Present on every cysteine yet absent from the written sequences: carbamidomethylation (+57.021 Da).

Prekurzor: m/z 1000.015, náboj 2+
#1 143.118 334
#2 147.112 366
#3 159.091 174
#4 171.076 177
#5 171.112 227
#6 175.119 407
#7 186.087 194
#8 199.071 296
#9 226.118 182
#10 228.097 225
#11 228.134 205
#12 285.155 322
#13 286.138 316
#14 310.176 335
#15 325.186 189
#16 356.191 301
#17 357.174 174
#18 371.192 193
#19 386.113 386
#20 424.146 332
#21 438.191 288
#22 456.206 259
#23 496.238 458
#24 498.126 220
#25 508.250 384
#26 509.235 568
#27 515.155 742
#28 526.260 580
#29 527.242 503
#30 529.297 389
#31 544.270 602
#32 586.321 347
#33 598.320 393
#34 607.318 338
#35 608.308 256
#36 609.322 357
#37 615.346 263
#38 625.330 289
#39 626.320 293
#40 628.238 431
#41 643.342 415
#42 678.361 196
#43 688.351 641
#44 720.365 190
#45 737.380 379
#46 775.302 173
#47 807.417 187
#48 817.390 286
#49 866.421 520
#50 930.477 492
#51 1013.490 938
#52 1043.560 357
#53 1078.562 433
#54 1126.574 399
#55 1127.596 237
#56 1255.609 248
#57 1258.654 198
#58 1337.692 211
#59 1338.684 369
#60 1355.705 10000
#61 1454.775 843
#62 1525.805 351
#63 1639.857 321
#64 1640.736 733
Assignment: STGLNAVPSQILEGQWAAR picked at isotope +1, 90%
Modified residues: none | Share of listed intensity explained: 63% | Bonds covered: 11 of 18 | Measured neutral mass: 1998.015 Da (M+1 peak) | Stretches of unproven order: S1-L4, G14-A18
Fragment ions: 143.118 (int(GL-CO)) | 159.091 (immonium W) | 171.076 (b2-H2O) | 171.112 (int(GL)) | 175.119 (y1) | 186.087 (int(NA)) | 228.097 (b3-H2O) | 228.134 (int(LN)) | 285.155 (int(GLN)) | 356.191 (int(GLNA)) | 456.206 (b5-NH3) | 526.260 (b6-H2O) | 527.242 (b6-NH3) | 544.270 (b6) | 586.321 (y10 2+) | 615.346 (a7) | 625.330 (b7-H2O) | 626.320 (b7-NH3) | 643.342 (b7) | 678.361 (y12 2+) | 688.351 (y6) | 817.390 (y7) | 930.477 (y8) | 1043.560 (y9) | 1258.654 (y11) | 1337.692 (y12-H2O) | 1338.684 (y12-NH3) | 1355.705 (y12) | 1454.775 (y13) | 1525.805 (y14) | 1639.857 (y15)

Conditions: This one is from Homo sapiens. The sample: material: lung tissue; clinical group: adjacent non-malignant lung tissue; method: nanoLC-MS/MS, Q Exactive Plus, data-dependent, label-free. Enzyme used for proteolysis: trypsin. Which fragmentation method? HCD.